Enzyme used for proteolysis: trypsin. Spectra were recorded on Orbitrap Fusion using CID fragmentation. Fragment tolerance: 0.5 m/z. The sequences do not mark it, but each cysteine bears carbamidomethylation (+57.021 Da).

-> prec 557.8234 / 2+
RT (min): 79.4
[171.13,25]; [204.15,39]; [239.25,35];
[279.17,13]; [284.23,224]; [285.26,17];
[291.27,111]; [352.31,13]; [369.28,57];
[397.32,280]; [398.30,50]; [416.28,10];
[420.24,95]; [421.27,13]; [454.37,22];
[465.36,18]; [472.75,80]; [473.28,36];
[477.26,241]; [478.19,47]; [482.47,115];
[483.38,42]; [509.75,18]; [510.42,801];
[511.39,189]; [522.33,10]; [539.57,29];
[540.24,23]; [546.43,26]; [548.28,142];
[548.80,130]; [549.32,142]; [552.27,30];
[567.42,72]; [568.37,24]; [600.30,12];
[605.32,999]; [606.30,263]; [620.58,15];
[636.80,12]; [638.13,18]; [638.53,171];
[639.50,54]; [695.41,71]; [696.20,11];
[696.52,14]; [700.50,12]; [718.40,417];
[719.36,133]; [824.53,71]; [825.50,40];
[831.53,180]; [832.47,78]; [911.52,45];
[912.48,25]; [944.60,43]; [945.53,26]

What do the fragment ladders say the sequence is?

Precursor m/z 557.8234 at 2+ works out to 1113.632 Da neutral mass.

The y ladder begins at 19.018 (water plus a proton) and is read from the C-terminus:
y2 204.15: +185.13 = possibly A + N, or G + K/Q (order not shown)
y3 291.27: +87.12 = S
y4 420.24: +128.97 = E
y5 477.26: +57.02 = G
y6 548.28: +71.02 = A
y7 605.32: +57.04 = G
y8 718.40: +113.08 = L/I
y9 831.53: +113.13 = L/I
y10 944.60: +113.07 = L/I
Subtract the last y ion from the whole peptide (MH+): 170.04 = possibly A + V, or G + L/I (order not shown)

Series: b; read from: N-terminus; start: a proton (1.007):
b2 171.13: +170.12 = possibly A + V, or G + L/I (order not shown)
b3 284.23: +113.10 = L/I
b4 397.32: +113.09 = L/I
b5 510.42: +113.10 = L/I
b6 567.42: +57.00 = G
b7 638.53: +71.11 = A
b8 695.41: +56.88 = G
b9 824.53: +129.12 = E
b10 911.52: +86.99 = S
From the last b ion to the whole peptide (MH+ - H2O): 185.11 = possibly A + N, or G + K/Q (order not shown)

Result: {170.12}LLLGAGES{185.13}, incomplete where a mass is shown. L is written for L/I.

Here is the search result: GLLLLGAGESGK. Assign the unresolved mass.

- GL: calculated 170.106, observed 170.12
- GK: calculated 185.116, observed 185.13
The peptide's calculated mass is 1113.639 Da.

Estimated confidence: very high
Fragment matches:
204.15,y2
291.27,y3
420.24,y4
477.26,y5
548.28,y6
605.32,y7
718.40,y8
831.53,y9
944.60,y10
472.75,y10^2+
171.13,b2
284.23,b3
397.32,b4
510.42,b5
567.42,b6
638.53,b7
695.41,b8
824.53,b9
911.52,b10
369.28,a4
482.47,a5
548.80,p-18^2+
398.30,b4 13C
421.27,y4 13C
478.19,y5 13C
511.39,b5 13C
568.37,b6 13C
606.30,y7 13C
639.50,b7 13C
719.36,y8 13C
825.50,b9 13C
832.47,y9 13C
912.48,b10 13C
945.53,y10 13C